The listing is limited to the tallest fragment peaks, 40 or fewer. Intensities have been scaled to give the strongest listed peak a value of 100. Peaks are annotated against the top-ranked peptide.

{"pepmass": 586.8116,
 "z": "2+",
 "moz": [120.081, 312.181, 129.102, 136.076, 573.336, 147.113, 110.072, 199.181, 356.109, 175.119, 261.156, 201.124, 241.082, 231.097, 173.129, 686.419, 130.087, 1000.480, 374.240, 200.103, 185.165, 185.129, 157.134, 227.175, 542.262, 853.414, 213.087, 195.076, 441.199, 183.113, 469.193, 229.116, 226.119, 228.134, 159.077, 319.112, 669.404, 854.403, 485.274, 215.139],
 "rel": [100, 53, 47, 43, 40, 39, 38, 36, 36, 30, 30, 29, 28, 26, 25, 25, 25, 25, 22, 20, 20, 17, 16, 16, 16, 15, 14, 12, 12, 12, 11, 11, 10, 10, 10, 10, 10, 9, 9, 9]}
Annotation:
- 147.113: y1
- 261.156: y2
- 374.240: y3
- 573.336: y5
- 686.419: y6
- 129.102: y1-H2O
- 130.087: y1-NH3
- 485.274: y4-NH3
- 241.082: b2-H2O
- 356.109: b3-H2O
- 469.193: b4-H2O
- 231.097: a2
Match: EEDLLAQLNK
Estimated confidence: confident, 99%
PTMs: none
Chemical formula: C50H85N13O19
Theoretical neutral mass: 1171.6085 Da
Error: +0.2 ppm
Explained intensity: 35%
Cleavages seen: 5 of 9
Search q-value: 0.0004
Order taken from the database: E1-L4, A6-Q7

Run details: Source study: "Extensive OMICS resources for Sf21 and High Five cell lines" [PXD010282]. Species listed for the study: Spodoptera frugiperda and Trichoplusia ni. Experimental condition: strain: Sf21; material: cells; extract: tryptic peptides, high pH reversed-phase prefractionated; method: MaxQuant Andromeda peak list, HCD FTMS. Proteins were proteolysed with trypsin. Processing: isotope clusters collapsed and converted to charge 1; other peaks left as measured.